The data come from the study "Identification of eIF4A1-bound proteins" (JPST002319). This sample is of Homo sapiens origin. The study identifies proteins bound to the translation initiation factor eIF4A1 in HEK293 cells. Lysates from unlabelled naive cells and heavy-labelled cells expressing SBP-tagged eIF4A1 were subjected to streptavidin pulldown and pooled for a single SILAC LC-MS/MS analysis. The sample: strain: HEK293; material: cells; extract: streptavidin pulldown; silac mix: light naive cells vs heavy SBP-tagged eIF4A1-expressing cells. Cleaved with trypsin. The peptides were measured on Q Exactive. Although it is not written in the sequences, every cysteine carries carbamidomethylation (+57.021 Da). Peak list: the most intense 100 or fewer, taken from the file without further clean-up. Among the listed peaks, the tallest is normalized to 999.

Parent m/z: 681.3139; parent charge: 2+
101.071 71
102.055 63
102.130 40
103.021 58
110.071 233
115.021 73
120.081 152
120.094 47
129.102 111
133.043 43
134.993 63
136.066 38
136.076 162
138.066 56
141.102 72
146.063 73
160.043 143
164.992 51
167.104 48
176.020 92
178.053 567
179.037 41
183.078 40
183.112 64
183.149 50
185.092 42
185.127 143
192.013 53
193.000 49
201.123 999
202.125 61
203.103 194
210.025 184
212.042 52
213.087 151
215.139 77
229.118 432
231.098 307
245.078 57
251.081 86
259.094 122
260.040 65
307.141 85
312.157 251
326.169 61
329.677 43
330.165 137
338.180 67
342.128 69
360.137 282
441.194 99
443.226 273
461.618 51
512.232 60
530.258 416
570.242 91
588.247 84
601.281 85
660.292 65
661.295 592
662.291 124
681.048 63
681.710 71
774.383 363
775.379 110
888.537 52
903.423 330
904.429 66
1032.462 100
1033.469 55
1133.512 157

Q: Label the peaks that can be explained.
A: {"185.127": "y1 +R[+10.0083]", "443.226": "y5", "530.258": "y6 +S", "661.295": "y7 +M", "774.383": "y8 +I", "903.423": "y9 +E", "1032.462": "y10 +E", "1133.512": "y11 +T", "229.118": "b2 +DI", "330.165": "b3 +T", "588.247": "b5 +EE", "312.157": "b3-H2O", "441.194": "b4-H2O", "570.242": "b5-H2O", "201.123": "a2", "203.103": "TE-CO internal", "213.087": "TE-H2O internal", "215.139": "IT internal", "231.098": "TE internal", "259.094": "EE internal", "342.128": "TEE-H2O internal", "360.137": "TEE internal", "102.055": "immonium E", "202.125": "a2 isotope", "775.379": "y8 isotope", "904.429": "y9 isotope", "1033.469": "y10 isotope"}

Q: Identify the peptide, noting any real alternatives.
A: DITEEIMSGGGSR[+10.0083]
Conf.: 0.99

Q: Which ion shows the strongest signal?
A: Ion: a2. m/z: 201.123. Corresponds to the first 2 residues (DI), charge 1+, minus CO.